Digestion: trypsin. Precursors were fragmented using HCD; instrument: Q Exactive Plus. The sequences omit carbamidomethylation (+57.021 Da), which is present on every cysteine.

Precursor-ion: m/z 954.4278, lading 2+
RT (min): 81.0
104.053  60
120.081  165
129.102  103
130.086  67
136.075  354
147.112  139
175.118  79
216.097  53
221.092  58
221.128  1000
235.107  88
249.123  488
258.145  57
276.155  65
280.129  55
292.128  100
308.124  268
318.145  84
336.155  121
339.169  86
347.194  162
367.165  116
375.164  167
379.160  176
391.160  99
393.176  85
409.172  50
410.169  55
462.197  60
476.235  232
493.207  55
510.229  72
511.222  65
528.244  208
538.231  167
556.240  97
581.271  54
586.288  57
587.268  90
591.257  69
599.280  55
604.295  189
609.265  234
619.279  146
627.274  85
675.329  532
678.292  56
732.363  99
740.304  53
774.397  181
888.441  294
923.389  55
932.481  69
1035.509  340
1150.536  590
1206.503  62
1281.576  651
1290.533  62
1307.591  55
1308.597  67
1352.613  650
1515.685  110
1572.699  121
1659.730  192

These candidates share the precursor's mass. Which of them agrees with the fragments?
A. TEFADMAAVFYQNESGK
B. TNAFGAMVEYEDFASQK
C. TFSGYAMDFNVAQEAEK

Answer: C
b and y ion matches: 1 for A, 2 for B and 20 for C.

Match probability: 0.99
Annotated peaks: 104.053: M immonium, 120.081: F immonium, 129.102: y1-H2O, 130.086: y1-NH3, 136.075: Y immonium, 147.112: y1, 221.092: GY internal, 221.128: a2, 235.107: FS internal, 249.123: b2, 258.145: y2-H2O, 276.155: y2, 292.128: FSG internal, 308.124: SGY internal, 318.145: b3-H2O, 336.155: b3, 347.194: y3, 375.164: b4-H2O, 379.160: SGYA internal, 393.176: b4, 476.235: y4, 528.244: a5, 538.231: b5-H2O, 556.240: b5, 586.288: y5-H2O, 587.268: y5-NH3, 599.280: a6, 604.295: y5, 609.265: b6-H2O, 627.274: b6, 675.329: y6, 740.304: b7-H2O, 774.397: y7, 888.441: y8, 1035.509: y9, 1150.536: y10, 1281.576: y11, 1352.613: y12, 1515.685: y13, 1572.699: y14, 1659.730: y15
Likely also present: VAM[Oxidation]THPPAVMNCNIDMESLISDQNR/3 at m/z 953.77, with 175.118: y1, 619.279: y5, 732.363: y6, 932.481: y8, 1307.591: y11